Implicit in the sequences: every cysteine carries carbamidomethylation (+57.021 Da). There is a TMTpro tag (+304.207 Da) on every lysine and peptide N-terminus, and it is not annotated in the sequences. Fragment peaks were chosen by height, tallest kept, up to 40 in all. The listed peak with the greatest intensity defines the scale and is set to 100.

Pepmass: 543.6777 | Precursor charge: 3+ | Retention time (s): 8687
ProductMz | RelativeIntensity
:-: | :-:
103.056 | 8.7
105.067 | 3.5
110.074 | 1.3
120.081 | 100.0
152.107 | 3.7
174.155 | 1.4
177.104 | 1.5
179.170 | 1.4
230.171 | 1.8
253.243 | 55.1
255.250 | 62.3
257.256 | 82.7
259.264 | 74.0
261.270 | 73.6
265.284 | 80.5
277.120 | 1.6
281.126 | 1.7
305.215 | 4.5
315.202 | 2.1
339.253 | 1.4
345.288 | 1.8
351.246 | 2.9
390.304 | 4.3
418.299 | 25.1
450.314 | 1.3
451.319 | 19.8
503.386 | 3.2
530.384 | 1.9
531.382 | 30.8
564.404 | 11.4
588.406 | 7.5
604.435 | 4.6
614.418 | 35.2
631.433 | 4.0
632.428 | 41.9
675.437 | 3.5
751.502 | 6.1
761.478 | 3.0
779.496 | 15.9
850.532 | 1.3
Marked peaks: F immonium at 120.081, whole tag at 305.215, a(1) at 390.304, b(1) at 418.299, y(1) at 451.319, a(2) at 503.386, b(2) at 531.382, y(2) at 564.404, a(3) at 604.435, b(3)-H2O at 614.418, b(3) at 632.428, y(3)-NH3 at 675.437, a(4) at 751.502, y(4)-H2O at 761.478, b(4) at 779.496, b(5) at 850.532
Candidate peptides:
1) LLTFASQLK (99%)
Mods: only the fixed ones
Monoisotopic mass: 1628.0158 Da
Precursor error: -2.8 ppm
Matched intensity: 39%
Bond coverage: 7 of 8
Neutral mass: 1628.011 Da
Order not fixed by the main ion series: S6-Q7

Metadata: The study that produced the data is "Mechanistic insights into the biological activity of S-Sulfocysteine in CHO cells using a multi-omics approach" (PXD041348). The origin of the sample is Cricetulus griseus. Experimental condition: run type: fraction series; strain: CHO-K1 GS; material: cells; extract: tryptic peptides, high pH reversed-phase fraction; fraction: fraction 4. The peptides result from digestion with trypsin. Acquisition instrument: timsTOF Pro.